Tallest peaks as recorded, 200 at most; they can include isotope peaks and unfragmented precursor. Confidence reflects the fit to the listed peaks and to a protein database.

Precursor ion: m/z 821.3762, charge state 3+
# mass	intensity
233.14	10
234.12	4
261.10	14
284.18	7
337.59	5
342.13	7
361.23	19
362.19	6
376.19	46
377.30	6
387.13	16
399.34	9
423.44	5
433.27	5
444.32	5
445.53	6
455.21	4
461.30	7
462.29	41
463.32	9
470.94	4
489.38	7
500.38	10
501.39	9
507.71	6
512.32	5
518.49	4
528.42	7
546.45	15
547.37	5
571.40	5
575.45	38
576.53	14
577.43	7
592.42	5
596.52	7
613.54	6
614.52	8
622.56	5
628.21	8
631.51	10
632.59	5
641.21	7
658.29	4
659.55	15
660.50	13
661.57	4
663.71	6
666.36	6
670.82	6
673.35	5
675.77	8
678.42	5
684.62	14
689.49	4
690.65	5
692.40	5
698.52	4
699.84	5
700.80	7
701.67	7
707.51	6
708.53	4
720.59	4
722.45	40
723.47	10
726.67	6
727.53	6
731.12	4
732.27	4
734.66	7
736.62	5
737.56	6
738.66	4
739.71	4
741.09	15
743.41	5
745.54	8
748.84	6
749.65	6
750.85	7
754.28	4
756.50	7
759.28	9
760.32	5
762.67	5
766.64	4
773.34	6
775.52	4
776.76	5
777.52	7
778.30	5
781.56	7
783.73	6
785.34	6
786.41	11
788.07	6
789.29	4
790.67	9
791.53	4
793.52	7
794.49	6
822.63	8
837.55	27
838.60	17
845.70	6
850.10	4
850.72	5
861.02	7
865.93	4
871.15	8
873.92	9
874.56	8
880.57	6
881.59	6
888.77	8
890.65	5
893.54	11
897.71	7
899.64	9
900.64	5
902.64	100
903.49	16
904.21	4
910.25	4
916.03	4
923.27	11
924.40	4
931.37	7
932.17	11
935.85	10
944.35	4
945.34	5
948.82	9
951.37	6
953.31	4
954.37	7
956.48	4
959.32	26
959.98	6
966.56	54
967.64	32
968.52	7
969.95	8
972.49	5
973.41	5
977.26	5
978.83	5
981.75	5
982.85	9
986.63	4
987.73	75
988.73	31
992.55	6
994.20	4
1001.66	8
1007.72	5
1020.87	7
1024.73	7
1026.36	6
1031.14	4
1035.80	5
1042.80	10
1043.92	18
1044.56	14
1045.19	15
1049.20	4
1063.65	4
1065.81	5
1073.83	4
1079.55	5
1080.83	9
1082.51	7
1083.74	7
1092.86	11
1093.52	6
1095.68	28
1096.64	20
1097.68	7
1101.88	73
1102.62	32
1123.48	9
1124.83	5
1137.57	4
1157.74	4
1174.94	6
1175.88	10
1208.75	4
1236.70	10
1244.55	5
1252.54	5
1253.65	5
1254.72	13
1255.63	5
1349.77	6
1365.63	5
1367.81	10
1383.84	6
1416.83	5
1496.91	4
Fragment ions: {"361.23": "y2+ +WR", "462.29": "y3+ +T", "575.45": "y4+ +I", "722.45": "y5+ +F", "837.55": "y6+ +D", "966.56": "y7+ +E", "1095.68": "y8+ +E", "1208.75": "y9+ +L", "759.28": "y12++ +D(na)GN", "873.92": "y14++ +DD", "902.64": "y15++ +G", "959.32": "y16++ +L", "987.73": "y17++ +G", "1043.92": "y18++ +L", "1101.88": "y19++ +D", "261.10": "b2+ +IF", "376.19": "b3+ +D", "489.38": "b4+ +L", "546.45": "b5+ +G", "659.55": "b6+ +L", "1254.72": "b12+", "1367.81": "b13+ +L", "684.62": "b13++", "893.54": "y15-H2O++", "1236.70": "b12-H2O+", "1042.80": "b19-H2O++", "233.14": "a2+", "631.51": "a6+", "362.19": "y2+ iso1", "377.30": "b3+ iso1", "463.32": "y3+ iso1", "547.37": "b5+ iso1", "576.53": "y4+ iso1", "723.47": "y5+ iso1", "838.60": "y6+ iso1", "967.64": "y7+ iso1", "1096.64": "y8+ iso1", "1255.63": "b12+ iso1"}
Best candidate: IFDLGLGDDDGNLEEDFITWR and a sodium ion in place of a proton (+21.982 Da), position not fixed by the fragments (90%)
Source protein: Cytochrome p450 oxidoreductase (POR, A0AC11CHD9) | Position in protein: 309-329

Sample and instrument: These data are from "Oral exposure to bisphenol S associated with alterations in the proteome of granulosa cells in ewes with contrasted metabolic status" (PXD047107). The sample was obtained from Ovis aries. Conditions of this sample: strain: Ile-de-France; material: granulosa cells from preovulatory follicles; fraction: gel band 1. Digestion enzyme: trypsin. Acquisition was done on LTQ Orbitrap Velos. Fragments were measured at unit resolution, so match them within 0.5 m/z.